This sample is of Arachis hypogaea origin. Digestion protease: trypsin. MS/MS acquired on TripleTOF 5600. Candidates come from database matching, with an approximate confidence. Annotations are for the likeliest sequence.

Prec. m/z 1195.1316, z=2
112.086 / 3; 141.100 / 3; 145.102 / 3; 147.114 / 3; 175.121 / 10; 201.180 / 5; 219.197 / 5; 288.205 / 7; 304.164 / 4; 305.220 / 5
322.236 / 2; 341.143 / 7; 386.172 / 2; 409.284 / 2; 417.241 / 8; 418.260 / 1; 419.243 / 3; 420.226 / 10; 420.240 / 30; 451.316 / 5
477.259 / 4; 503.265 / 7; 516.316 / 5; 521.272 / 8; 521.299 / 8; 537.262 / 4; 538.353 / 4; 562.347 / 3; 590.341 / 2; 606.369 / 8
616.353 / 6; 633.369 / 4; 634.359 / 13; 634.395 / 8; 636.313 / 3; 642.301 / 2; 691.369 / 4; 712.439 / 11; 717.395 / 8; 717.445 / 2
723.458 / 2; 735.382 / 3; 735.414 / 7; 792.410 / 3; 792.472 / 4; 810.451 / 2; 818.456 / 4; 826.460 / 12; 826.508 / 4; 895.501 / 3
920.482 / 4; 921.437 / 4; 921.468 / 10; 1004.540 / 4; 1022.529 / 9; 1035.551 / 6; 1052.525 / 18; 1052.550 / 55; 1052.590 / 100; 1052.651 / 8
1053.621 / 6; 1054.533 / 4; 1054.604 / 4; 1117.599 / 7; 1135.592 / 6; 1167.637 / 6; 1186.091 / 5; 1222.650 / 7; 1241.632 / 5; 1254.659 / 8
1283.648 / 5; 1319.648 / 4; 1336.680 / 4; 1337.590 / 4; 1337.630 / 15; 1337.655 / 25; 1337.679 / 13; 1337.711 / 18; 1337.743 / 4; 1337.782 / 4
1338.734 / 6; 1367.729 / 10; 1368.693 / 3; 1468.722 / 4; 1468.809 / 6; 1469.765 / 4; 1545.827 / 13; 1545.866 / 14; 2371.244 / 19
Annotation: {"1052.59": "y9", "420.24": "b1", "634.36": "b3", "1337.68": "b10", "712.44": "y6", "175.12": "y1", "921.47": "b6", "1367.73": "y12", "1022.53": "b7", "606.37": "a3", "717.40": "b4-H2O", "417.24": "y3", "735.41": "b4", "1222.65": "b9", "1117.60": "b8-H2O", "1035.55": "y9-NH3", "616.35": "b3-H2O", "1135.59": "b8", "516.32": "y4", "304.16": "y2", "1319.65": "b10-H2O", "112.09": "R-NH3 immonium", "409.28": "internal PVVL"}
Likeliest peptide: [iTRAQ8plex]-DTITGETLSDPENPVVLER (prob. 0.99)
Modified residues: an iTRAQ 8-plex tag on the N-terminus
Precursor error: +6.7 ppm
Matched intensity: 39%
Backbone bonds with an ion: 13 of 18
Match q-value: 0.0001
Observed mass: 2388.249 Da
Order not fixed by the main ion series: T2-I3, G5-E6, P11-N13, P14-V15